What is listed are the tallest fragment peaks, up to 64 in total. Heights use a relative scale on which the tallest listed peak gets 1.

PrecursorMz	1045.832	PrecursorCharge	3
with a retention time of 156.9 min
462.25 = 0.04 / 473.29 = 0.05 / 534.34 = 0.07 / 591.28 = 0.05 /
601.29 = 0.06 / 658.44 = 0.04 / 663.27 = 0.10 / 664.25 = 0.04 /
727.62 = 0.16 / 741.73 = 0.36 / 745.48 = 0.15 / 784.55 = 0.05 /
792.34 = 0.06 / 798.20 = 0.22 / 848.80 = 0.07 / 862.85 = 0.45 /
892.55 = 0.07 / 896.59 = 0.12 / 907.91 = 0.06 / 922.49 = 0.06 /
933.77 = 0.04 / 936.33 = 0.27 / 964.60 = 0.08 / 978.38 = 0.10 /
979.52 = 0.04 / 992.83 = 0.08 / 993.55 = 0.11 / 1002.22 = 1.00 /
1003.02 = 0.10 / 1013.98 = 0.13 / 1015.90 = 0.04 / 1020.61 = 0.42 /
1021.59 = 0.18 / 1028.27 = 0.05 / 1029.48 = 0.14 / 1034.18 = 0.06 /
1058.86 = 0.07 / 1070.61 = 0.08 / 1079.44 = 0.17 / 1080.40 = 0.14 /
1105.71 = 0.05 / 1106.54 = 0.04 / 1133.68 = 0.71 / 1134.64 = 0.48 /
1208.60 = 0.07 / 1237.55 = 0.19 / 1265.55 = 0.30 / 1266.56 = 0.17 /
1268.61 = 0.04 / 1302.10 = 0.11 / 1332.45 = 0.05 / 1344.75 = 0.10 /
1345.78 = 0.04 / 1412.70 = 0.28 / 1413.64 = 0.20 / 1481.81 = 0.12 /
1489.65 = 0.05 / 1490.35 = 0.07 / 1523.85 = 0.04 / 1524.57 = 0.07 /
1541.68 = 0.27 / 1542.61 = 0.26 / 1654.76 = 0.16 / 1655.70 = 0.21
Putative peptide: [+229.1629]-GSVGAGSFQLPGGHLEFGETWEEC[+57.0215]AQR
Confidence: firm
Formula: C134[13C]4H204N37[15N]O44S
Calculated monoisotopic mass: 3134.4719 Da
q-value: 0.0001
Organism: Homo sapiens
Precursor neutral mass: 3134.474 Da
Order not shown by the fragments: G1-V3, G4-A5, P11-G13, C24-R27
Annotation:
534.34: y4+
663.27: y5+
792.34: y6+
978.38: y7+
1079.44: y8+
1208.60: y9+
1265.55: y10+
1412.70: y11+
1541.68: y12+
1654.76: y13+
896.59: y14++
1002.22: y17++
473.29: b3+
601.29: b5+
658.44: b6+
745.48: b7+
892.55: b8+
1020.61: b9+
1133.68: b10+
1344.75: b13+
1481.81: b14+
741.73: b14++
798.20: b15++
862.85: b16++
936.33: b17++
964.60: b18++
1029.48: b19++
1237.55: b22++
1302.10: b23++
1524.57: y12-NH3+
1070.61: b20-H2O++
1105.71: a10+
664.25: y5+ 13C
979.52: y7+ 13C
1021.59: b9+ 13C
1080.40: y8+ 13C
1134.64: b10+ 13C
1266.56: y10+ 13C
1345.78: b13+ 13C
1413.64: y11+ 13C
1542.61: y12+ 13C

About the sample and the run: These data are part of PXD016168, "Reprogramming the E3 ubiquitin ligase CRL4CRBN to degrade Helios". The specimen is from Homo sapiens. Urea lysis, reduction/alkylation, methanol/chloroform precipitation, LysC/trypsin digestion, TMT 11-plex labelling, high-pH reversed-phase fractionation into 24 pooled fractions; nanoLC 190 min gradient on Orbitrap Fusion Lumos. Sample conditions: run type: fraction series; strain: Jurkat; material: cells; health: T-cell acute lymphoblastic leukemia cell line; time: 4 hours; tmt channels: vehicle (DMSO) x3, ALV1 1 µM, ALV2 1 µM; fraction: 8. The enzyme used for digestion was trypsin. Acquired on Orbitrap Fusion Lumos with CID. Low-resolution MS/MS; allow 0.5 m/z on fragment masses.